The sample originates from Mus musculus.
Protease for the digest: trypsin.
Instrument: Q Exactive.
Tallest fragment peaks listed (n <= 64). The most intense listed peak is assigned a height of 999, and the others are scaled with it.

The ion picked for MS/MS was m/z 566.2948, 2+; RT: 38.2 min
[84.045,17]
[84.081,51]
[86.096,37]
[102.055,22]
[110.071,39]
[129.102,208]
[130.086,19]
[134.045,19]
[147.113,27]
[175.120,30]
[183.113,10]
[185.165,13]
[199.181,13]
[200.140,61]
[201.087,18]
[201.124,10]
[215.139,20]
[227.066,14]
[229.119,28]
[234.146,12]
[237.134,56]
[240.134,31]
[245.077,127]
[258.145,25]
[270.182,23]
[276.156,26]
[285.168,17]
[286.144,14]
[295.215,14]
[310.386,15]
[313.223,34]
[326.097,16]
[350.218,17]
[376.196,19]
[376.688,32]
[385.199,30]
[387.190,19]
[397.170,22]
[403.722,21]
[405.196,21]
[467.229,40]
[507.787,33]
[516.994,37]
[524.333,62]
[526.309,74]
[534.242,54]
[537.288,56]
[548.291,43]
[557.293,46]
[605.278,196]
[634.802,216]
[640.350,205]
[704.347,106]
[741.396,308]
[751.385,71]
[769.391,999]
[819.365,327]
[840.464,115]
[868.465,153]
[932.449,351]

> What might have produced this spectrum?
1) AKIDVAEEEK (90%)

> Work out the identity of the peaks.
  147.113 y1
  276.156 y2
  405.196 y3
  534.242 y4
  605.278 y5
  704.347 y6
  819.365 y7
  932.449 y8
  200.140 b2
  313.223 b3
  129.102 y1-H2O
  130.086 y1-NH3
  258.145 y2-H2O
  387.190 y3-H2O
  183.113 b2-NH3
  295.215 b3-H2O
  557.293 prec-H2O++
  84.045 Imm-E-H2O
  84.081 Imm-K-NH3
  86.096 Imm-L/I
  102.055 Imm-E

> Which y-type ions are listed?
y1, y2, y3, y4, y5, y6, y7 and y8.

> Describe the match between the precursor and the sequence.
That is an error of -6.1 ppm, since the calculated m/z is 566.2982.

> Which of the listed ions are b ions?
b2 and b3.